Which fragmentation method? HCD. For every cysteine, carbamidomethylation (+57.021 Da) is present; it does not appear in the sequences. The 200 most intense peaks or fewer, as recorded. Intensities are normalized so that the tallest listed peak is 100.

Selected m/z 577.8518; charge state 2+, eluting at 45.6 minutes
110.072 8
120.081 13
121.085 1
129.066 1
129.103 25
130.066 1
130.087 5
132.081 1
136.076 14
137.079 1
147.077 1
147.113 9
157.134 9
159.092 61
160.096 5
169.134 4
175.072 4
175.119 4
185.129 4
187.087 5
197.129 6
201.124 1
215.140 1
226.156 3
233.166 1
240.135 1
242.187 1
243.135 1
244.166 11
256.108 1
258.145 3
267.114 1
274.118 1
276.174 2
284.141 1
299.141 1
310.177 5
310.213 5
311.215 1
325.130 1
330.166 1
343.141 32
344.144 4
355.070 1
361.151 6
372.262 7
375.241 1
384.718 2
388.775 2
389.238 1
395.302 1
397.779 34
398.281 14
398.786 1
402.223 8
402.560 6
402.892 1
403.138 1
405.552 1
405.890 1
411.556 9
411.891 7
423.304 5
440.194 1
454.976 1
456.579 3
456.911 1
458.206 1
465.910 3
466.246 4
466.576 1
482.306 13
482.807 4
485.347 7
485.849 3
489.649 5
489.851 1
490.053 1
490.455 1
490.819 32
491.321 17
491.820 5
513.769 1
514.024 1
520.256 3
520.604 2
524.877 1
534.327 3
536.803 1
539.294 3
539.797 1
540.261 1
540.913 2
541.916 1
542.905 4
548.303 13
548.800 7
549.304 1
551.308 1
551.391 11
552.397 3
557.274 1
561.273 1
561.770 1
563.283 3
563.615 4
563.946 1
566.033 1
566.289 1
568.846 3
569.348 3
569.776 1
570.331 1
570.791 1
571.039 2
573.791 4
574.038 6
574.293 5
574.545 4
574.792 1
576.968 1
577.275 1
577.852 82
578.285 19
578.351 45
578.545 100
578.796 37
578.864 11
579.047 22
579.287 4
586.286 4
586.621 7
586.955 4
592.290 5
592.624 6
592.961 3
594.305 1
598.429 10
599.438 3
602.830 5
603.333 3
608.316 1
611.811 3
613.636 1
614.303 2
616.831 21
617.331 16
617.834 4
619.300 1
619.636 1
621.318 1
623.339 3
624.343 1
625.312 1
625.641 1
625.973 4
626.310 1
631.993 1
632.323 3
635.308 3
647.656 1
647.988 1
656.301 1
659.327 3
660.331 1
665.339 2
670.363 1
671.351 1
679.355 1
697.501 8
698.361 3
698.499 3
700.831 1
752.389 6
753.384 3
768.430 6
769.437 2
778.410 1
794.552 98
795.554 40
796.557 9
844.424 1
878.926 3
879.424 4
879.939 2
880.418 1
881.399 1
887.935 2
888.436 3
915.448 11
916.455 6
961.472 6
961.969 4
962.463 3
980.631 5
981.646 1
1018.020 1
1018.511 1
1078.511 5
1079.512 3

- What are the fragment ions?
  y7 794.552; parent(2+) 577.852; Imm-W 159.092; parent(2+) M+1 578.351; y7 M+1 795.554; y7(2+) 397.779; b3-H2O 343.141; y8(2+) 490.819; y1-H2O 129.103; y8(2+) M+1 491.321; y7(2+) M+1 398.281; y8-NH3(2+) 482.306; y2 244.166; int. PVILK 551.391; y5 598.429; y1 147.113; y7 M+2 796.557; y6 697.501; y3 372.262; y4 485.347; b3 361.151; int. PV 197.129; int. PVI 310.213; y1-NH3 130.087; y8(2+) M+2 491.820; y8 980.631; Imm-W M+1 160.096; b3-H2O M+1 344.144; b2 175.072; y8-NH3(2+) M+1 482.807; int. PV-CO 169.134; y2-H2O 226.156; parent-H2O(2+) 568.846; y6 M+1 698.499; parent-H2O(2+) M+1 569.348; y5 M+1 599.438; int. PVILK M+1 552.397; a2 147.077; b4-H2O 440.194; b4 458.206; b6 670.363; int. LK 242.187; int. SW 274.118; int. WP 284.141; int. SW-H2O 256.108; y7(2+) M+2 398.786; int. PVI M+1 311.215; b5 557.274

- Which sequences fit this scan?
  1) SSWPVILKPK	99%

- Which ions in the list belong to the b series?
  b2, b3, b4, b5 and b6.

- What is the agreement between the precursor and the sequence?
  Calculated m/z: 577.8502; error: +2.7 ppm.

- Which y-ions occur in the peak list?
  y1, y2, y3, y4, y5, y6, y7 and y8.